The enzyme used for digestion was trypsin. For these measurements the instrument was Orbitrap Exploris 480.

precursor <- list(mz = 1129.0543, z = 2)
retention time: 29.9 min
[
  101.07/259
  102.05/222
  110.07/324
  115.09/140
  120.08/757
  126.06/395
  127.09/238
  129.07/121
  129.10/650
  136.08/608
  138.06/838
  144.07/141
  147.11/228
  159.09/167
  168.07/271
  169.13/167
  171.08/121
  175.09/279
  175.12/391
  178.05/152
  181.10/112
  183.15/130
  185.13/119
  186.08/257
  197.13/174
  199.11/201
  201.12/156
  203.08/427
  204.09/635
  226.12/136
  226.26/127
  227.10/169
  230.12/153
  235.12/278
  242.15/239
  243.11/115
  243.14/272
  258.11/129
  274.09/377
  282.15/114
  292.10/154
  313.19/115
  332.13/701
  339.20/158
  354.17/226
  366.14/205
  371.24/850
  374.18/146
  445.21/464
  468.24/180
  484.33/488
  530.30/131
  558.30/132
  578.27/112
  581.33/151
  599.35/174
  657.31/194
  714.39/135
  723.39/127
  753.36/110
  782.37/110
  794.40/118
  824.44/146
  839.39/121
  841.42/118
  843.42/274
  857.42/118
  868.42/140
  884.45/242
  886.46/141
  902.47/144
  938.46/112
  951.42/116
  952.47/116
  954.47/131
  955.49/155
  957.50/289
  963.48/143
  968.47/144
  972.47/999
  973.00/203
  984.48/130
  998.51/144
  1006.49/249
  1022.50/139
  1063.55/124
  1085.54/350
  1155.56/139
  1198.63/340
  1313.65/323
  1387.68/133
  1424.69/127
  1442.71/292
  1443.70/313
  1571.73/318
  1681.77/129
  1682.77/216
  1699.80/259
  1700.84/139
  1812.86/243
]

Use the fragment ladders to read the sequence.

The 2+ precursor ion, m/z 1129.0543, has neutral mass 2256.094 Da.

y ions read from the C-terminal end; the starting point is water plus a proton (19.018):
y1 175.12: +156.10 = R
y3 371.24: +196.12 = a gap that could be P + V
y4 484.33: +113.09 = L/I
y5 599.35: +115.02 = D
y6 714.39: +115.04 = D
y7 843.42: +129.03 = E
y8 972.47: +129.05 = E
y9 1085.54: +113.07 = L/I
y10 1198.63: +113.09 = L/I
y11 1313.65: +115.02 = D
y12 1442.71: +129.06 = E
y14 1699.80: +257.09 = a gap that could be C(+57.02) + P, or E + Q
From the end of the y ladder to the whole peptide (MH+): 557.30 = a stretch that the mass alone does not identify

b ions, from the N-terminus, starting at a proton (1.007):
b2 203.08: +202.07 = a gap that could be A + M, or D + S
b3 332.13: +129.05 = E
b4 445.21: +113.08 = L/I
b5 558.30: +113.09 = L/I

Result: [202.07]ELL[257.09]EDLLEEDDL[196.12]R, incomplete where a mass is shown. Each L may be isoleucine.

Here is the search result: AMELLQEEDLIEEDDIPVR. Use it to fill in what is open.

202.07 Da is AM, whose residues add up to 202.078.
257.09 Da is QE, whose residues add up to 257.101.
196.12 Da is PV, whose residues add up to 196.121.
Calculated mass 2256.083 Da; observed 2256.094 Da.

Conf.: very high
Peaks accounted for:
mz,ion
972.47,y8
371.24,y3
332.13,b3
484.33,y4
445.21,b4
203.08,b2
175.12,y1
1085.54,y9
1198.63,y10
1313.65,y11
1571.73,y13
1443.70,y12 13C
1442.71,y12
175.09,a2
843.42,y7
101.07,Q immonium
1699.80,y14
1812.86,y15
102.05,E immonium
1682.77,y14-NH3
599.35,y5
374.18,internal MEL
963.48,y16 2+
714.39,y6
558.30,b5
954.47,y16-H2O 2+
1681.77,y14-H2O
1424.69,y12-H2O